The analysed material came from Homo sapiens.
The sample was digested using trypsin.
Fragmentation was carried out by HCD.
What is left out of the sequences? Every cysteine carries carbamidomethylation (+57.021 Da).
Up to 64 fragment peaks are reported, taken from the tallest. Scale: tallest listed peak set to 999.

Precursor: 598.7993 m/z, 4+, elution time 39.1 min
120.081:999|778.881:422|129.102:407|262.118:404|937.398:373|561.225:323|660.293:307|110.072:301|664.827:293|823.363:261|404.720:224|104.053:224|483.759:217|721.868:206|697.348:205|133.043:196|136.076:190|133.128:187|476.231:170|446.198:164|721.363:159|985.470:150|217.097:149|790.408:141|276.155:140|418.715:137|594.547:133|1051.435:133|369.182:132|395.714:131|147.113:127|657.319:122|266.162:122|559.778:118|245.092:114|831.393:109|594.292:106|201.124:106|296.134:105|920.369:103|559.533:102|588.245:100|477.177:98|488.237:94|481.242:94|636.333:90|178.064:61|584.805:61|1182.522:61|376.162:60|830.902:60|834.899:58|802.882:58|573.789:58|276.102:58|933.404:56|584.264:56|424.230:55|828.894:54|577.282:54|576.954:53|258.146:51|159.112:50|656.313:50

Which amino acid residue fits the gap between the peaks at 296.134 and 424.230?
Delta = 128.096; match: lysine (K) (residue mass 128.095).

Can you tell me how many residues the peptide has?
Residue count: 21.

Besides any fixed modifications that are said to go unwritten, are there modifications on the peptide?
No modifications to list.

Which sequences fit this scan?
TGHKPESVDLCGAHIEWAKEK - firm

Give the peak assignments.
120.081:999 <none>|778.881:422 <y13^2>|129.102:407 <y1-H2O>|262.118:404 <none>|937.398:373 <none>|561.225:323 <none>|660.293:307 <none>|110.072:301 <Imm-H>|664.827:293 <y11^2>|823.363:261 <none>|404.720:224 <none>|104.053:224 <none>|483.759:217 <none>|721.868:206 <y12^2 M+1>|697.348:205 <none>|133.043:196 <Imm-C(cam)>|136.076:190 <none>|133.128:187 <none>|476.231:170 <b9^2>|446.198:164 <none>|721.363:159 <y12^2>|985.470:150 <none>|217.097:149 <none>|790.408:141 <y6>|276.155:140 <y2>|418.715:137 <b8^2>|594.547:133 <precursor-NH3^4>|1051.435:133 <none>|369.182:132 <b7^2>|395.714:131 <y6^2>|147.113:127 <y1>|657.319:122 <none>|266.162:122 <none>|559.778:118 <none>|245.092:114 <none>|831.393:109 <none>|594.292:106 <precursor-H2O^4>|201.124:106 <none>|296.134:105 <b3>|920.369:103 <none>|559.533:102 <none>|588.245:100 <none>|477.177:98 <none>|488.237:94 <none>|481.242:94 <y12^3>|636.333:90 <none>|178.064:61 <none>|584.805:61 <y10^2>|1182.522:61 <none>|376.162:60 <none>|830.902:60 <none>|834.899:58 <none>|802.882:58 <none>|573.789:58 <none>|276.102:58 <none>|933.404:56 <none>|584.264:56 <none>|424.230:55 <b4>|828.894:54 <none>|577.282:54 <none>|576.954:53 <none>|258.146:51 <y2-H2O>|159.112:50 <none>|656.313:50 <y11-NH3^2>